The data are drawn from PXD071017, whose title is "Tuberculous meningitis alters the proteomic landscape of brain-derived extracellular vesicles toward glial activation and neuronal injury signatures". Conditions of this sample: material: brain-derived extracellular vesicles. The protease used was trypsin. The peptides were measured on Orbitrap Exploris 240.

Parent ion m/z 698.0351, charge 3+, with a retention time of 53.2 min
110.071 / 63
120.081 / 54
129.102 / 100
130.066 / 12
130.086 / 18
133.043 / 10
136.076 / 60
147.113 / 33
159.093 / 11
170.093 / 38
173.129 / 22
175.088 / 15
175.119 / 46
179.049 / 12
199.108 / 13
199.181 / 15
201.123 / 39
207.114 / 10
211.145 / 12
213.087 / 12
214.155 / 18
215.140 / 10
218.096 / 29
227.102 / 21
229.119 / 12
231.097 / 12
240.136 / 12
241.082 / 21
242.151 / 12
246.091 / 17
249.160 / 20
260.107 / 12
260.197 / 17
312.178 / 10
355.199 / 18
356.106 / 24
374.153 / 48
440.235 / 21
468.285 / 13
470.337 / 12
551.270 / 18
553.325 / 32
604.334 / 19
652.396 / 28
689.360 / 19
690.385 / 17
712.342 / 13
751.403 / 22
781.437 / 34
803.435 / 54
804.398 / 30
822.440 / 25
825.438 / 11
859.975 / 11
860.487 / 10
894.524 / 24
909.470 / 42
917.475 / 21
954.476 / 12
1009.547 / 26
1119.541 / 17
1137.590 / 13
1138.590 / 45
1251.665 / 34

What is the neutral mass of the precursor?
First m/z − 1.00728, then × 3: 2091.083 Da.

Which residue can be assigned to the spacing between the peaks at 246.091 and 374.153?
A difference of 128.062 is observed; it matches glutamine (Q), residue mass 128.059.

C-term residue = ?
R = arginine.

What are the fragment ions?
y1	175.12
y2	312.18
y3	440.24
y4	553.33
y5	652.40
y6	781.44
y7	894.52
y8	1009.55
y9	1138.59
y10	1251.67
y11²⁺	690.39
y13²⁺	803.44
y14²⁺	859.98
b2	246.09
b3	374.15
b12-NH3²⁺	712.34
a2	218.10
int(PEK)	355.20
int(IPEK)	468.29
immonium H	110.07

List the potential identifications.
NMQIPEKLEDLEVIQHR
Probability: 99%

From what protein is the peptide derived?
Spectrin beta chain (SPTBN1, G1SN11), residues 874 to 890.